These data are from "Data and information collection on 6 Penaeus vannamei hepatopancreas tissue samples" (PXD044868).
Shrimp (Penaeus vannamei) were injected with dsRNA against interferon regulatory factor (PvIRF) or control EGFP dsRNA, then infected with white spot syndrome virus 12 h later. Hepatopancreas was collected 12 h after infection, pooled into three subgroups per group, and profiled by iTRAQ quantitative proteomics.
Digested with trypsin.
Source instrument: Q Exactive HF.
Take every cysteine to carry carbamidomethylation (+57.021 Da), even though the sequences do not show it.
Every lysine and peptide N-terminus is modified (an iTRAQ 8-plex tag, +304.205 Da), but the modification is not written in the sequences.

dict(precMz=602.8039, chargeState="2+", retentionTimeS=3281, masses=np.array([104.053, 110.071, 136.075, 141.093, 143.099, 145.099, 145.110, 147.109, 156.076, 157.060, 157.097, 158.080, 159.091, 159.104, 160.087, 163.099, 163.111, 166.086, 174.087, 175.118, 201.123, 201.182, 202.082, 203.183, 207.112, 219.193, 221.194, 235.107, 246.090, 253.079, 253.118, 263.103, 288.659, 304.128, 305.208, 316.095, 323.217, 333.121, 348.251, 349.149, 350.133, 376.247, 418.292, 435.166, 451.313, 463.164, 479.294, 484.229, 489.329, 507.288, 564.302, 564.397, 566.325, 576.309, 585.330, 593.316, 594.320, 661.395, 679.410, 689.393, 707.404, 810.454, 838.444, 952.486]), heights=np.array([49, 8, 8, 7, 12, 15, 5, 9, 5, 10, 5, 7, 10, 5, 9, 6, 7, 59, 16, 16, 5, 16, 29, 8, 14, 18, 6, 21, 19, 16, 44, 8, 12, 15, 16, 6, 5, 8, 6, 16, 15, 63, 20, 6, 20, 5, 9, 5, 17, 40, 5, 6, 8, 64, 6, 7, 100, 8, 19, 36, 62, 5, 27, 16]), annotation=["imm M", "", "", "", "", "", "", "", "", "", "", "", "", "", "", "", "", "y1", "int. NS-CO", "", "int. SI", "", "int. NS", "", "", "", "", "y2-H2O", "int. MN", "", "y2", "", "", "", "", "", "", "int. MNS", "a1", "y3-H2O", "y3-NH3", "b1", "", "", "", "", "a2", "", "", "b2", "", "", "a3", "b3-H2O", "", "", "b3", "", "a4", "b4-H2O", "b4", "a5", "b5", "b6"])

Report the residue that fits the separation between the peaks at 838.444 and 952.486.
The step is 114.042; asparagine (N) has residue mass 114.043 and matches it.

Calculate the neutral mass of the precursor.
It comes to 1203.593 Da, via (m/z − 1.00728) × 2.

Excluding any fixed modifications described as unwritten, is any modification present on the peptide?
Nope.

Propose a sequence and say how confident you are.
AMSIMNSF, 0.99

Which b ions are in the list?
b1, b2, b3, b4, b5 and b6.